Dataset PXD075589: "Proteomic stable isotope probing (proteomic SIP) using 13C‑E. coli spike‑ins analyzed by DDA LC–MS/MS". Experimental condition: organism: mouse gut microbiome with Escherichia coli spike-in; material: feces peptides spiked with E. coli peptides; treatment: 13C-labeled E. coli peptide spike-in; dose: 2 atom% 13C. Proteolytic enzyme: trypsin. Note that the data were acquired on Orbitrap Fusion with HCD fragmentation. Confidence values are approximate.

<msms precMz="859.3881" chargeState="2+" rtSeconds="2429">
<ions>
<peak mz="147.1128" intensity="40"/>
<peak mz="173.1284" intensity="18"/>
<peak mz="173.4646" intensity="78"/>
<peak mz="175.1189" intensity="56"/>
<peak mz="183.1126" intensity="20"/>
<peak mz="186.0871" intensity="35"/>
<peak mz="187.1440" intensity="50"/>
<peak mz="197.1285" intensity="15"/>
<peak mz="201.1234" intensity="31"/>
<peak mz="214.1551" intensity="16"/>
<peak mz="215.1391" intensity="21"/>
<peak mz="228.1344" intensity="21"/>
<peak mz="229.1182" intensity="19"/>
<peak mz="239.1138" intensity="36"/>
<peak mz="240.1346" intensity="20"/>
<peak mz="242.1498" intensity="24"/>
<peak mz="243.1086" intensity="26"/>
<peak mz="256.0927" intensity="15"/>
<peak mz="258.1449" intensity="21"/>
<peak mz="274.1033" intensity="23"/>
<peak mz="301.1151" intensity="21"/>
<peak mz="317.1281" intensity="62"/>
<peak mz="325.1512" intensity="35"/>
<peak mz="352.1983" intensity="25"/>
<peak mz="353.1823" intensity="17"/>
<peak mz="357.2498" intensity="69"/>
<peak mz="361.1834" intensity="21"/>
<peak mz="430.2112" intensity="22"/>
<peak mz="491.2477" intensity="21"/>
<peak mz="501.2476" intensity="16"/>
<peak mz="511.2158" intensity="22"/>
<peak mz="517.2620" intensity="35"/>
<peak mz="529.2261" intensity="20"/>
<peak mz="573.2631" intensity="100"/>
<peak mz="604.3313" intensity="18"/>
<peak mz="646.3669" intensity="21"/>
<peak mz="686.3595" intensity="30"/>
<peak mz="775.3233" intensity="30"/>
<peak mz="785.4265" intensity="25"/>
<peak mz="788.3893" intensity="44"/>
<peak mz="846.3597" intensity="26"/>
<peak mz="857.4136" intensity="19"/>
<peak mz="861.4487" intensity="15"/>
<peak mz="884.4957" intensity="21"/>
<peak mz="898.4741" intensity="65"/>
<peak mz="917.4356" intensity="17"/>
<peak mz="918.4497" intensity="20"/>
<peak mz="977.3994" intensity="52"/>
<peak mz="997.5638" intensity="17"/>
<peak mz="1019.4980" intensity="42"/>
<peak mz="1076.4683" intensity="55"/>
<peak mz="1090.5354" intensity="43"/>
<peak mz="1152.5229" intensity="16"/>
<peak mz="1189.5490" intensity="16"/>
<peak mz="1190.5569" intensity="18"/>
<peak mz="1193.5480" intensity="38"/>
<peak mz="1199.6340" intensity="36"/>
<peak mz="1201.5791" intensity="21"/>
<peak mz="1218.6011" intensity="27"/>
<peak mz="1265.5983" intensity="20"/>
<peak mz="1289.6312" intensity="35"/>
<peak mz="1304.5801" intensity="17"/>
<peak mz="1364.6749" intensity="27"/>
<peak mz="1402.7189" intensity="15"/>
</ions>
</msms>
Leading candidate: EVNADIVMASDPDADR (confidence 0.99)
Elemental formula: C69H112N20O29S
Bond coverage: 10 of 15
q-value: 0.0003
Order not fixed by the main ion series: E1-V2, N3-A4, S10-D11, P12-D13, A14-D15
Peak annotations:
y1: 175.1189
y3: 361.1834
y5: 573.2631
y7: 775.3233
y8: 846.3597
y9: 977.3994
y10: 1076.4683
y11: 1189.5490
y12: 1304.5801
b2: 229.1182
b5: 529.2261
b3-H2O: 325.1512
b5-H2O: 511.2158
a2: 201.1234
internal ASD-H2O: 256.0927
internal ASD: 274.1033
internal NAD: 301.1151
y11 isotope: 1190.5569